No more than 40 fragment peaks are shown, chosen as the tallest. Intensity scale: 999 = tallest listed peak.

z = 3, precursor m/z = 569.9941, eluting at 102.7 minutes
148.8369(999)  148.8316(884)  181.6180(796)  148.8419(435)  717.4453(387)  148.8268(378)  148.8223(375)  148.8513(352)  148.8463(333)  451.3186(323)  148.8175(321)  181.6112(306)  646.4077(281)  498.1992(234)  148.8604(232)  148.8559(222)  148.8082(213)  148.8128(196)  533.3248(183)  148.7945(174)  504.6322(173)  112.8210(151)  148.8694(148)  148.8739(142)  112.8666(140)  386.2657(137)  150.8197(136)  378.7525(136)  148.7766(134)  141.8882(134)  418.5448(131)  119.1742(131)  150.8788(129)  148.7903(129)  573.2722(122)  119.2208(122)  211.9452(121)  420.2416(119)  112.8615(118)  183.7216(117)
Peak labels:
451.3186 → y1
420.2416 → b1
533.3248 → b2
646.4077 → b3
717.4453 → b4
Peptide: [+304.2071]-DILAVLT[+79.9663]M[+15.9949]K[+304.2071]
Estimated confidence: probable
Lower-ranked matches: -
Mods: a TMTpro tag on the N-terminus, phosphorylation on T7, oxidation on M8 and a TMTpro tag on K9
Molecular formula: C61[13C]14H133N12[15N]4O23PS
Bond coverage: 5 of 8
Species: Homo sapiens
Measured neutral mass: 1706.960 Da
Order taken from the database: V5-M8

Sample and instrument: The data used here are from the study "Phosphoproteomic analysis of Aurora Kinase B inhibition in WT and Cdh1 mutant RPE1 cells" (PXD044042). Source organism: Homo sapiens. Sample details: strain: RPE1; material: cells; tmt mix: wild type and Cdh1 mutant, barasertib and untreated. The digesting enzyme was trypsin. Acquisition: HCD on Orbitrap Eclipse.